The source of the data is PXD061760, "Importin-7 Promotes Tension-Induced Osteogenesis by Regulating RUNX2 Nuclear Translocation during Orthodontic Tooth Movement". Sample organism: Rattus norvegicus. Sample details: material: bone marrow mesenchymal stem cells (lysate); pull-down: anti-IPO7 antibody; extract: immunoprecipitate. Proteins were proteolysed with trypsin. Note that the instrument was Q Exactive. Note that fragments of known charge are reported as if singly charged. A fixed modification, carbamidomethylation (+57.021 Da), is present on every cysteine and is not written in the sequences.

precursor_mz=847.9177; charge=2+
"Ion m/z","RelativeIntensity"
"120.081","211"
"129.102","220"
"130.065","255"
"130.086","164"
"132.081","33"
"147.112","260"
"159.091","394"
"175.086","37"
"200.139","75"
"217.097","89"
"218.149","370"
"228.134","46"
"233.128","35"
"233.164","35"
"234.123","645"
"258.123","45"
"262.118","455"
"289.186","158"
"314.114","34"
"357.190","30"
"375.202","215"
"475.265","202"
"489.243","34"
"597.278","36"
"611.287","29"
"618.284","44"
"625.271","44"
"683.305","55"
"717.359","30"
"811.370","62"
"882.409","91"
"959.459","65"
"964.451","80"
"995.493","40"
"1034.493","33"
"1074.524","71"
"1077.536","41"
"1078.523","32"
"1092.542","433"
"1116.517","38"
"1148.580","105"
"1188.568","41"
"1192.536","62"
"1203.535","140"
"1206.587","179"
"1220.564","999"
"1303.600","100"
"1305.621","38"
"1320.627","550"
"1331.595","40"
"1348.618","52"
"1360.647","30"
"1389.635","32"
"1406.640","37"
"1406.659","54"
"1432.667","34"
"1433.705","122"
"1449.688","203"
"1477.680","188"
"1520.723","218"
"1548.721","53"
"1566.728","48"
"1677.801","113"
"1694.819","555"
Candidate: NFINNPLAQADWAAK plus a sodium ion in place of a proton (+21.982 Da), site not determined (confidence 90%)
Protein: Myosin-9 (Myh9, A0A8J8XU90)
Location: 15-29
Precursor neutral mass: 1693.821 Da
Interpreted peaks:
120.081	imm F
129.102	y1-H2O
130.086	y1-NH3
147.112	y1
159.091	imm W
200.139	y2-H2O
218.149	y2
228.134	int(IN)
234.123	a2
258.123	int(WA)
262.118	b2
289.186	y3
357.190	b3-H2O
375.202	b3
475.265	y4
489.243	b4
618.284	int(PLAQAD[Cation:Na])
683.305	y6
717.359	y13 2+
811.370	y7
882.409	y8
995.493	y9
1074.524	y10-H2O
1092.542	y10
1188.568	y11-H2O
1203.535	b11-NH3
1206.587	y11
1220.564	b11
1303.600	y12-NH3
1320.627	y12
1406.640	b12
1433.705	y13
1449.688	a13
1477.680	b13
1520.723	a14
1548.721	b14
1694.819	precursor